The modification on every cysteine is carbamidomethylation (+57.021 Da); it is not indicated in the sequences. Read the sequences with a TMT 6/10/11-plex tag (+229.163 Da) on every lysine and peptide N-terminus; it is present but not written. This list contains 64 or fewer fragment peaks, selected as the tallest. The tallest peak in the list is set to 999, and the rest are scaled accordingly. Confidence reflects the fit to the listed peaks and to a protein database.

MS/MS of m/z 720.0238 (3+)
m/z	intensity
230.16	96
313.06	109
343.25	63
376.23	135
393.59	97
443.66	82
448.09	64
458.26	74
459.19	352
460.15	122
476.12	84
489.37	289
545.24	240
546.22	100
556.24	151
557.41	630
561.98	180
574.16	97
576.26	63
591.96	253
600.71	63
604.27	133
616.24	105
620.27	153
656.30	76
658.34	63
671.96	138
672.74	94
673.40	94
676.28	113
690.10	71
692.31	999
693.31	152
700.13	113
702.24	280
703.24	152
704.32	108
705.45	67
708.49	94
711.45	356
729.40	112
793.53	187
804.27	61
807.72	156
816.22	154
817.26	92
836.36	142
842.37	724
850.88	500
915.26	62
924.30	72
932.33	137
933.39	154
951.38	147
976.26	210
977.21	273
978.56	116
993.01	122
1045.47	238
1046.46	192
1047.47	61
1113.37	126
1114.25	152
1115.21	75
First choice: TVDATSQIHCIEDFHR - 99%
PTMs: only the fixed ones
Error: +0.9 ppm
Share of listed intensity explained: 36%
Species: Homo sapiens
Precursor neutral mass: 2157.050 Da
Interpreted peaks: 230.16 -> y3^2+; 459.19 -> y3; 460.15 -> y3 isotope; 545.24 -> b3; 546.22 -> b3 isotope; 557.41 -> y8^2+; 574.16 -> y4; 591.96 -> b9^2+; 616.24 -> b4; 671.96 -> b10^2+; 703.24 -> y5; 804.27 -> b6; 816.22 -> y6; 817.26 -> y6 isotope; 850.88 -> b13^2+; 932.33 -> b7; 976.26 -> y7; 1045.47 -> b8; 1046.46 -> b8 isotope; 1113.37 -> y8

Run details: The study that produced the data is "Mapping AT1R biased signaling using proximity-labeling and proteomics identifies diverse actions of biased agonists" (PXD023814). Sample origin: Homo sapiens. Conditions of this sample: material: cells (streptavidin-enriched proximity-labeled proteins); genotype: doxycycline-inducible AT1R-APEX overexpression; extract: biotin-streptavidin enrichment; method: TMT multiplexed labeling, Orbitrap. The protease here was trypsin. Acquired with CID fragmentation. Fragment m/z values are accurate only to about 0.5.